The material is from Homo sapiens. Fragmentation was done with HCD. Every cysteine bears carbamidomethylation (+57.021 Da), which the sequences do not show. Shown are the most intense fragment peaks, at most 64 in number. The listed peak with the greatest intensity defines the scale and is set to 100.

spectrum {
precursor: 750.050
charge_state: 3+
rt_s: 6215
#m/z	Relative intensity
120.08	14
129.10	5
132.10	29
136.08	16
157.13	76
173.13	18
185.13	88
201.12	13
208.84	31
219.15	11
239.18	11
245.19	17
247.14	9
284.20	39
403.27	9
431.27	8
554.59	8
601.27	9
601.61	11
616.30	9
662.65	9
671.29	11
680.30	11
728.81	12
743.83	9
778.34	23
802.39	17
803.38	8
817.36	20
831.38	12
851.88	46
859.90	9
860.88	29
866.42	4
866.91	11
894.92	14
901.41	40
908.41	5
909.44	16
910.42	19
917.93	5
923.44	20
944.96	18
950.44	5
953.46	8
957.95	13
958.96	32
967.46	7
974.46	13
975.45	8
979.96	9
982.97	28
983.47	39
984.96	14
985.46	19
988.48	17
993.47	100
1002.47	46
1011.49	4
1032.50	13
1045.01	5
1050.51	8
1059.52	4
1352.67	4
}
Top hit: ALVFVDNHDNQRGHGAGGASIL
Est. probability: 0.99
Alternative assignments: none found
Mods: none
Chemical formula: C96H150N32O31
Backbone bonds with an ion: 12 of 21
Precursor neutral mass: 2247.128 Da
Matched peaks:
993.47  b9-H2O
185.13  b2
157.13  a2
1002.47  b20^2
284.20  b3
983.47  y19^2+i
958.96  b19^2
132.10  y1
982.97  y19^2
923.44  b18^2
173.13  internal-SI-CO
802.39  b14^2
245.19  y2
909.44  y18^2
120.08  imm. F
201.12  internal-SI
1032.50  y20^2
974.46  y19-NH3^2
219.15  internal-VF-CO
859.90  y17^2
403.27  a4
247.14  internal-VF
1050.51  b21-NH3^2
431.27  b4
950.44  b19-NH3^2
1352.67  y14
1011.49  b9
866.42  b16^2